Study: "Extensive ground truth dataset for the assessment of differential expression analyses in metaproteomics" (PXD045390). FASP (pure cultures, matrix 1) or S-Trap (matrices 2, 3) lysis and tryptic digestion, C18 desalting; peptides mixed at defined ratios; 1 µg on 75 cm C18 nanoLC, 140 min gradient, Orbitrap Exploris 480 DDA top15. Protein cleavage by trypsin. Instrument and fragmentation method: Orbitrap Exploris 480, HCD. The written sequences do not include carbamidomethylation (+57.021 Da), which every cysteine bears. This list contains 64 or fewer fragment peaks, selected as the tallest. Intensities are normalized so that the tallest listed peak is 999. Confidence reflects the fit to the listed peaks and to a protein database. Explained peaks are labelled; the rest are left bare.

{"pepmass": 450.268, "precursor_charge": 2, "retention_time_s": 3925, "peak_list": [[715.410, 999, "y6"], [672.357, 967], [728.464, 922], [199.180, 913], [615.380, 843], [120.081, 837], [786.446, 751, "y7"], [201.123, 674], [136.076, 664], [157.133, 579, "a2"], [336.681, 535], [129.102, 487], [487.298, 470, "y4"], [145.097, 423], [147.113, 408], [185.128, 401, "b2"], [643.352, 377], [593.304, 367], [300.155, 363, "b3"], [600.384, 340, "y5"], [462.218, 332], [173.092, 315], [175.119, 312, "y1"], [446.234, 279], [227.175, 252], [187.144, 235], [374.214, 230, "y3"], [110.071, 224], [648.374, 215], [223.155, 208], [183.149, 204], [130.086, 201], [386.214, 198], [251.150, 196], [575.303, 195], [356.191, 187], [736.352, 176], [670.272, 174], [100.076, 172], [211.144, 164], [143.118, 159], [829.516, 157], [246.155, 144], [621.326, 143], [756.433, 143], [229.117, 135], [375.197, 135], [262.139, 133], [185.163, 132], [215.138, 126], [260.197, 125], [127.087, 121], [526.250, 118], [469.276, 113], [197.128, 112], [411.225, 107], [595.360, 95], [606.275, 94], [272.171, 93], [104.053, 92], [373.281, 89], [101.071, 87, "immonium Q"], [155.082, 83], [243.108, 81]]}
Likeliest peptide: IADILAQR
ID confidence: confident, 99%
Modifications: none | Molecular formula: C39H70N12O12 | Monoisotopic mass: 898.5236 Da | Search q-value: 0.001 | Neutral mass: 898.521 Da | Order taken from the database: A6-Q7
Probably mixed in: ATINQLLK (2+, m/z 450.78): y1 (147.113) | b2 (173.092) | y2 (260.197) | y3 (373.281) | y5 (615.380) | y6 (728.464) | y7 (829.516)